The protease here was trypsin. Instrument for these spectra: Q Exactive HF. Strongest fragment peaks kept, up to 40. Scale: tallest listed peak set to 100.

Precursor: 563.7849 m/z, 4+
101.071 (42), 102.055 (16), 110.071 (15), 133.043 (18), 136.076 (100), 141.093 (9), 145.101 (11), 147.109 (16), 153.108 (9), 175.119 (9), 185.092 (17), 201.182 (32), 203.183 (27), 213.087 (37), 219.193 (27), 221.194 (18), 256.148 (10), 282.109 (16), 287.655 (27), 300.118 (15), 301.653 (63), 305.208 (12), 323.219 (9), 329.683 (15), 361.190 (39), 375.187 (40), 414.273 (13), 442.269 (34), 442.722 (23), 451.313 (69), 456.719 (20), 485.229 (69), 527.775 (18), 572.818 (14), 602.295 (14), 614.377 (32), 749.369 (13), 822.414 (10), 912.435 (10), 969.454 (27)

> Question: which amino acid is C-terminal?
Lysine, K.

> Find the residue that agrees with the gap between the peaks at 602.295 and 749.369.
The residue matching the gap of 147.074 is phenylalanine (F), residue mass 147.068.

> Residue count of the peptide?
The peptide is 13 residues long.

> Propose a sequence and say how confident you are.
- (itraq8)-HC(cam)FYGLQPDSEYK(itraq8), 99%

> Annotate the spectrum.
y1 at 451.313; y2 at 614.377; b1 at 442.269; b2 at 602.295; b2++ at 301.653; b3 at 749.369; b3++ at 375.187; b4 at 912.435; b4++ at 456.719; b5 at 969.454; b5++ at 485.229; a1 at 414.273; PD-CO internal at 185.092; PD internal at 213.087; PDS-H2O internal at 282.109; PDS internal at 300.118; imm. Q at 101.071; imm. E at 102.055; imm. H at 110.071; imm. C(cam) at 133.043; imm. Y at 136.076; intact tag at 305.208

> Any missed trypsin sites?
No.

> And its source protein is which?
Collagen alpha-1(XIV) chain (COL14A1, A0A452FPV4), residues 973 to 985; the same sequence is also encoded elsewhere (other genes: 7).

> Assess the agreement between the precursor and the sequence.
The calculated m/z equals 563.7871; accordingly, the error equals -3.9 ppm.